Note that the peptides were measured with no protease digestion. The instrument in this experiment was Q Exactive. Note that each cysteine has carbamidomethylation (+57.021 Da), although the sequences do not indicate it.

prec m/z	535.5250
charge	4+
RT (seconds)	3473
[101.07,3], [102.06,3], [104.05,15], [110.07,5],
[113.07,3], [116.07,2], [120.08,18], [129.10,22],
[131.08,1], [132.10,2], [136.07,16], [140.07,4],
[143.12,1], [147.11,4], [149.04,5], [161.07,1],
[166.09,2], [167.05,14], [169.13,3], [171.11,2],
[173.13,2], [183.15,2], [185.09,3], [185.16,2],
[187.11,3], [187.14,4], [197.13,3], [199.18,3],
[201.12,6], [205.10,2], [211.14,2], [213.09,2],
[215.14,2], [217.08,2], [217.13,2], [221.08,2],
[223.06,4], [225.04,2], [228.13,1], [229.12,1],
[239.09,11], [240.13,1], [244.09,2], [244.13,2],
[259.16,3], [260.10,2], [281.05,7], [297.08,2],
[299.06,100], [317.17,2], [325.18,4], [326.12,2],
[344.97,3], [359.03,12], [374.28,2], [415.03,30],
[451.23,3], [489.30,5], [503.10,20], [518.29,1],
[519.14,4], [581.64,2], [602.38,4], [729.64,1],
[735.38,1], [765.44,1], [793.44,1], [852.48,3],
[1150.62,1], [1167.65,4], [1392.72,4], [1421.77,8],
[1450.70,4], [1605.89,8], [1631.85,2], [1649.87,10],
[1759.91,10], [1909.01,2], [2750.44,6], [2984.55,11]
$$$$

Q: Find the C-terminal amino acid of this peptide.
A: K, that is, lysine.

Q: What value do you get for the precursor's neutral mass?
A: Applying (m/z − 1.00728) × 4 yields 2138.071 Da.

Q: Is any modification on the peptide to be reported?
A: No, there is none to report.

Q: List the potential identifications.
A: ETMQDLNDRLASYLDKVK
Assignment confidence: near certain

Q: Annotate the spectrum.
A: 101.07 [Q immonium], 102.06 [a1], 104.05 [M immonium], 129.10 [y1-H2O], 136.07 [Y immonium], 147.11 [y1], 213.09 [b2-H2O], 374.28 [y3], 489.30 [y4], 602.38 [y5], 765.44 [y6], 852.48 [y7], 1421.77 [y12], 1631.85 [y14-H2O], 1649.87 [y14], 1759.91 [y15-H2O]

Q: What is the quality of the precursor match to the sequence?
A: Computed m/z 535.5242, giving +1.5 ppm error.

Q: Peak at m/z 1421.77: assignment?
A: The peak at m/z 1421.77 comes from y12, that is, the last 12 residues (NDRLASYLDKVK), charge 1+.